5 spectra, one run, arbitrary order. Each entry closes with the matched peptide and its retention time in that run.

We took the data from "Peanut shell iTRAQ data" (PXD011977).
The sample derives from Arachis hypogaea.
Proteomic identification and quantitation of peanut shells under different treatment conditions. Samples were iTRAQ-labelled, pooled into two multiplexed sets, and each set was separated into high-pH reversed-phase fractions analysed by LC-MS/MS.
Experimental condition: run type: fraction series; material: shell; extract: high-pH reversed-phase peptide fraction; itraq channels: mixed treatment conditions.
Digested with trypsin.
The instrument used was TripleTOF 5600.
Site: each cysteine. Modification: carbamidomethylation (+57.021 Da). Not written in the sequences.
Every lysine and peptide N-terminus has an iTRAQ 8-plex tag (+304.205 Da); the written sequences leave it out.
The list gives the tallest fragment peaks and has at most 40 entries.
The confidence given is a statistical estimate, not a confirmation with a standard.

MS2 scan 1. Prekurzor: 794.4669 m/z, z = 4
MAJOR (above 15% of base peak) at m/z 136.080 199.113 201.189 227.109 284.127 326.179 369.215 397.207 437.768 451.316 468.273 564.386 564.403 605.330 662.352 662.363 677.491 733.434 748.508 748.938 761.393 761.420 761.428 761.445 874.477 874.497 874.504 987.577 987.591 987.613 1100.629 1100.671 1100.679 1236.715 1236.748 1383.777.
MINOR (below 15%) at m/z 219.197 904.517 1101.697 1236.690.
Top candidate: YHGVILLPEGLIESIPEVYALLK, probability 0.99
Peak annotations: internal LPEG = 397.207, y1 = 451.316, b1 = 468.273, y2 = 564.403, b2 = 605.330, b3 = 662.352, y3 = 677.491, y4 = 748.508, b11++ = 748.938, b4 = 761.428, b5 = 874.504, b14-H2O++ = 904.517, b6 = 987.591, b7 = 1100.679, y8 = 1236.748, b10 = 1383.777
RT (min): 61.5

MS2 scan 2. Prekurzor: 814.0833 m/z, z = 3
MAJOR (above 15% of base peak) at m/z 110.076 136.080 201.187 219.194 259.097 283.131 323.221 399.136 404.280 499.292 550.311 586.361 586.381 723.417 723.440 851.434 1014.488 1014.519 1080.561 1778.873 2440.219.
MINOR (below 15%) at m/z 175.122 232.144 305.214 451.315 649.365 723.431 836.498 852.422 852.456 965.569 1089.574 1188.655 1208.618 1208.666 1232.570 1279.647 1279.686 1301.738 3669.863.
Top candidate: TSGVSDYFAQDELHGLALGR, probability 0.99
Peak annotations: y2 = 232.144, whole tag = 305.214, b3 = 550.311, y6 = 586.361, y7 = 723.431, y8 = 836.498, b6 = 851.434, y9 = 965.569, b7 = 1014.519, y10 = 1080.561, y11 = 1208.618, y12 = 1279.686, precursor = 2440.219
RT (min): 34.0

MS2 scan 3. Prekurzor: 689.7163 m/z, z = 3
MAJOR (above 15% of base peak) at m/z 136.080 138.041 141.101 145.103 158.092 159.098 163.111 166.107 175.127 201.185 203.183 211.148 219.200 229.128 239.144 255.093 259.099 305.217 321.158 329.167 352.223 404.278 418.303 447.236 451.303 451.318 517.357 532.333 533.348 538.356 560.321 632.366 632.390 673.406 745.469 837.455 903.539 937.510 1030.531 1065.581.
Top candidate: VLDITGVQTYIINSAR, probability 0.99
Peak annotations: y1-NH3 = 158.092, y2-NH3 = 229.128, b1 = 404.278, y4 = 447.236, b2 = 517.357, y5 = 560.321, b3 = 632.390, y6 = 673.406, b4 = 745.469, b6 = 903.539, y8 = 937.510, y9 = 1065.581
RT (min): 49.8

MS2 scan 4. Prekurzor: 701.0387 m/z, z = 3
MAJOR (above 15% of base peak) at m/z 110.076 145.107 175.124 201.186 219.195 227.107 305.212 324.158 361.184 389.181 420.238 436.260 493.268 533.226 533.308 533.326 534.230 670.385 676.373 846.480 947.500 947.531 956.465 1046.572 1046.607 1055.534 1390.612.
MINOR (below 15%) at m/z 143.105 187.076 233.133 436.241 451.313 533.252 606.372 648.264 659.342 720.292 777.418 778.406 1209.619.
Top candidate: DIHGNDVVTGIPYQIR, probability 0.99
Peak annotations: whole tag = 305.212, internal PYQ = 389.181, b1 = 420.238, b2 = 533.326, y5-NH3 = 659.342, b3 = 670.385, y5 = 676.373, y7 = 846.480, y8 = 947.531, b6 = 956.465, y9 = 1046.607, b7 = 1055.534
RT (min): 20.6

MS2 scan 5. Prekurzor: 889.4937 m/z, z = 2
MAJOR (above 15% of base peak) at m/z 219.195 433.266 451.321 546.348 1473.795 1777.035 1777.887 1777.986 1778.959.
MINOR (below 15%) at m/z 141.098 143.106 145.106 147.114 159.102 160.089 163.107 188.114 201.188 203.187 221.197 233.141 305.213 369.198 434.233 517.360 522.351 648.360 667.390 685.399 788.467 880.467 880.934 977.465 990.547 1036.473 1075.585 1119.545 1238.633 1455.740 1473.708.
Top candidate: QIIESMSYAK, probability 0.99
Peak annotations: b1 = 433.266, y1 = 451.321, y2 = 522.351, b2 = 546.348, y3 = 685.399, b4 = 788.467, b7-H2O = 1075.585, y7 = 1119.545, b8-H2O = 1238.633, precursor = 1777.986
RT (min): 21.0